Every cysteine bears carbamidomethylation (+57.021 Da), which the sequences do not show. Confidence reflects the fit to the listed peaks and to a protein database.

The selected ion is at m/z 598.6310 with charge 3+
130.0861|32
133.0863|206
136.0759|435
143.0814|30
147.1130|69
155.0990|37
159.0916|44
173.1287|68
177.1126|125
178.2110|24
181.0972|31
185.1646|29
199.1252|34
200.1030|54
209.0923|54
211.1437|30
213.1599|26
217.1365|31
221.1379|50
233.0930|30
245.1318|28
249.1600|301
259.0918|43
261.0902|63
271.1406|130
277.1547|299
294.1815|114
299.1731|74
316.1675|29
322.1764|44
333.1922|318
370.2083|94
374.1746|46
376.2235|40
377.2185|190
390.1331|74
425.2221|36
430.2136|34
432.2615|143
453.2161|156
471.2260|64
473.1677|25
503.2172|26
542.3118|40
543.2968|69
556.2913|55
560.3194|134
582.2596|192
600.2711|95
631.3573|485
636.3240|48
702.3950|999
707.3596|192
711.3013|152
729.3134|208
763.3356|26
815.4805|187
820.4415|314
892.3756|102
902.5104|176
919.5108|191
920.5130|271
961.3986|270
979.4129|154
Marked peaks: 130.0861 -> y_1-NH3 | 136.0759 -> imm(Y) | 143.0814 -> internal AA | 147.1130 -> y_1 | 159.0916 -> imm(W) | 200.1030 -> internal AQ | 209.0923 -> b_2-H2O | 211.1437 -> internal PL | 217.1365 -> internal LM-CO | 245.1318 -> internal LM | 259.0918 -> internal EE | 261.0902 -> internal ME | 271.1406 -> internal AAQ | 299.1731 -> internal AQV | 316.1675 -> y_2-NH3 | 322.1764 -> b_3-H2O | 333.1922 -> y_2 | 370.2083 -> internal AAQV | 374.1746 -> internal LME | 390.1331 -> internal MEE | 432.2615 -> y_3 | 453.2161 -> b_4-H2O | 471.2260 -> b_4 | 503.2172 -> internal LMEE | 542.3118 -> y_4-H2O | 543.2968 -> y_4-NH3 | 560.3194 -> y_4 | 582.2596 -> b_5-H2O | 600.2711 -> b_5 | 631.3573 -> y_5 | 702.3950 -> y_6 | 711.3013 -> b_6-H2O | 729.3134 -> b_6 | 763.3356 -> internal PLMEEY | 815.4805 -> y_7 | 892.3756 -> b_7 | 902.5104 -> y_8 | 961.3986 -> b_8-H2O | 979.4129 -> b_8
Leading candidate: EPLMEEYSIAAQVWK
Probability correct: 0.99
Modifications: none | Molecular formula: C82H124N18O25S | Mass error: +0.3 ppm | Bond coverage: 11 of 14 | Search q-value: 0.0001 | Measured neutral mass: 1792.871 Da

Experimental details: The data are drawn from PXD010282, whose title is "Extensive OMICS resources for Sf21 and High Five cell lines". The study's record names Spodoptera frugiperda and Trichoplusia ni. The sample: strain: High Five; material: cells; extract: tryptic peptides, high pH reversed-phase prefractionated; method: MaxQuant Andromeda peak list, HCD FTMS. The digesting enzyme was trypsin. Multiply charged fragments may be listed at their singly charged m/z, since the data were charge-deconvoluted.